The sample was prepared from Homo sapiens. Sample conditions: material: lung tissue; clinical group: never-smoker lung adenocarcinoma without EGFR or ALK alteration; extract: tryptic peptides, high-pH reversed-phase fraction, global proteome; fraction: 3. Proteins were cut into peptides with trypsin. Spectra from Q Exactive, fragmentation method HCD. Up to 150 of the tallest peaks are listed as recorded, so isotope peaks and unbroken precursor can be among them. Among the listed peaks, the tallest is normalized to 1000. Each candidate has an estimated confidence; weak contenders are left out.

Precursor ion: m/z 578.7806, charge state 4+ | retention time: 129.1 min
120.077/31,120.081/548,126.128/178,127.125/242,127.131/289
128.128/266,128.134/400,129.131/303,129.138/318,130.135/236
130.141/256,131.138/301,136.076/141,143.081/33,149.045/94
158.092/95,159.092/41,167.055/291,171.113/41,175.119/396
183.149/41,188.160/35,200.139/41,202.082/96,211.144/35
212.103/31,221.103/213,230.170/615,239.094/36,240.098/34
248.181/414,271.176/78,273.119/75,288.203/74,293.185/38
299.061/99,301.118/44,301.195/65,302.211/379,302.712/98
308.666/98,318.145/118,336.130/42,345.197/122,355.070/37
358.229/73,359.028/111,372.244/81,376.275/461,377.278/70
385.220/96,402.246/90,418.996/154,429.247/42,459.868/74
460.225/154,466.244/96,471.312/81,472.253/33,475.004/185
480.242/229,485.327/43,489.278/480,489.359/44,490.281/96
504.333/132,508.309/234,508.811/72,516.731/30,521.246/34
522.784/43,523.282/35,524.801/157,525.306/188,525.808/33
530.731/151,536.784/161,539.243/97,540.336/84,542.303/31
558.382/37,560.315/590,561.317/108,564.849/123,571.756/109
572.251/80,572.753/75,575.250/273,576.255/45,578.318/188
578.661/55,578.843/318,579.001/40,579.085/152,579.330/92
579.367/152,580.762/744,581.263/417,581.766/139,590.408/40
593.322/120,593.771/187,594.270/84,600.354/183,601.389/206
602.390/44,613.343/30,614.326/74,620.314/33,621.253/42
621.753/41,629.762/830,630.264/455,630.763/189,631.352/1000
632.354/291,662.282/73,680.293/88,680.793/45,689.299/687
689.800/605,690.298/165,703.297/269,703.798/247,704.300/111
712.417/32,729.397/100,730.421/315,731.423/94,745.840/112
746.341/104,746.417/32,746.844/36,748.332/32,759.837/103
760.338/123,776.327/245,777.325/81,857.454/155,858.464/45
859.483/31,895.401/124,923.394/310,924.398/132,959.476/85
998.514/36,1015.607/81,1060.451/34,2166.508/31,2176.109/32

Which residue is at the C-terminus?
Arginine (R)

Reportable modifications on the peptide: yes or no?
Yep: a TMT 6/10/11-plex tag on the N-terminus and oxidation on M8.

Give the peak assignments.
| m/z | ion |
|---|---|
| 120.081 | Imm-F |
| 126.128 | tag reporter |
| 127.125 | tag reporter |
| 127.131 | tag reporter |
| 128.128 | tag reporter |
| 128.134 | tag reporter |
| 129.131 | tag reporter |
| 129.138 | tag reporter |
| 130.135 | tag reporter |
| 130.141 | tag reporter |
| 131.138 | tag reporter |
| 158.092 | y1-NH3 |
| 175.119 | y1 |
| 230.170 | cleaved tag |
| 271.176 | y2-NH3 |
| 273.119 | internal ASN |
| 288.203 | y2 |
| 345.197 | b1 |
| 385.220 | y3-NH3 |
| 402.246 | y3 |
| 460.225 | b2 |
| 472.253 | y4-NH3 |
| 489.278 | y4 |
| 490.281 | y4 13C |
| 530.731 | b7^2+ |
| 542.303 | y5-H2O |
| 560.315 | y5 |
| 561.317 | y5 13C |
| 575.250 | b3 |
| 576.255 | b3 13C |
| 613.343 | y6-H2O |
| 614.326 | y6-NH3 |
| 631.352 | y6 |
| 632.354 | y6 13C |
| 662.282 | b4 |
| 730.421 | y7 |
| 731.423 | y7 13C |
| 748.332 | a5 |
| 776.327 | b5 |
| 777.325 | b5 13C |
| 895.401 | a6 |
| 923.394 | b6 |
| 924.398 | b6 13C |
| 1060.451 | b7 |

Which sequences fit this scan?
[TMT6plex]-DDDSNFHM[Oxidation]DFIVAASNLR, 90%

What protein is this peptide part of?
Ubiquitin-like modifier-activating enzyme 1 (UBA1, P22314), residues 852 to 869.

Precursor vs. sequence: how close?
m/z (calc) = 578.7758; error = +8.2 ppm.